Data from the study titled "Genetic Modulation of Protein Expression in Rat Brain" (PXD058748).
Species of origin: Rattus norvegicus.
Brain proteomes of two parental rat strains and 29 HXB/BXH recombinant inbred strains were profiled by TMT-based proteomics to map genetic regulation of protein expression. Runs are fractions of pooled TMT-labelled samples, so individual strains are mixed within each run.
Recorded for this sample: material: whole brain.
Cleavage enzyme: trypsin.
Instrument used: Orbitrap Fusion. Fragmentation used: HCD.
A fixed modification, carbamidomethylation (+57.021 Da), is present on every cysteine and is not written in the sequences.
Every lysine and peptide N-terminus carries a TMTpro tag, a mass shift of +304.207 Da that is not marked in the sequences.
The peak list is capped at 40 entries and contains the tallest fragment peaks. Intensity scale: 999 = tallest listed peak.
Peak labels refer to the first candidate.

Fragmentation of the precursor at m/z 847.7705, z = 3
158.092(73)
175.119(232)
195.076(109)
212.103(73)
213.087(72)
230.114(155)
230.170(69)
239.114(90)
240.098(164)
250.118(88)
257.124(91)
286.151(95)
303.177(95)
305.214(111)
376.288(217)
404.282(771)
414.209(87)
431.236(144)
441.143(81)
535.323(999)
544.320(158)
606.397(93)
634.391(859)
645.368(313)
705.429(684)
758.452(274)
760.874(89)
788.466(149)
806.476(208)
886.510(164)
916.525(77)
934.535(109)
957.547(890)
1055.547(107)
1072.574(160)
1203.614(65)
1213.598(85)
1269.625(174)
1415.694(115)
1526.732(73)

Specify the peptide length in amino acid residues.
A total of 19 residues.

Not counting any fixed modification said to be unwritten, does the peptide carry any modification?
Yes, record oxidation on M9.

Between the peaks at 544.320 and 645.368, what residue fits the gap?
The match is threonine (T): gap 101.048, residue mass 101.048.

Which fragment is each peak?
y1-NH3+ at 158.092; y1+ at 175.119; internal TQ-H2O at 212.103; internal TQ at 230.114; internal QQ at 257.124; y2-NH3+ at 286.151; y2+ at 303.177; whole tag at 305.214; a1+ at 376.288; b1+ at 404.282; y3-NH3+ at 414.209; y3+ at 431.236; b2+ at 535.323; y4+ at 544.320; a3+ at 606.397; b3+ at 634.391; y5+ at 645.368; b4+ at 705.429; y6+ at 758.452; b5-H2O+ at 788.466; b5+ at 806.476; y7+ at 886.510; b6-H2O+ at 916.525; b6+ at 934.535; y8+ at 957.547; y9-NH3+ at 1055.547; y9+ at 1072.574; y10+ at 1203.614; y12-CH4SO+ at 1415.694

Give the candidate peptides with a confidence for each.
{"VMVATQQEM[Oxidation]MDAQLTLQQR": 0.85}

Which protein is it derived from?
NADH dehydrogenase [ubiquinone] 1 beta subcomplex subunit 7 (Ndufb7, D3ZLT1), residues 38 to 56.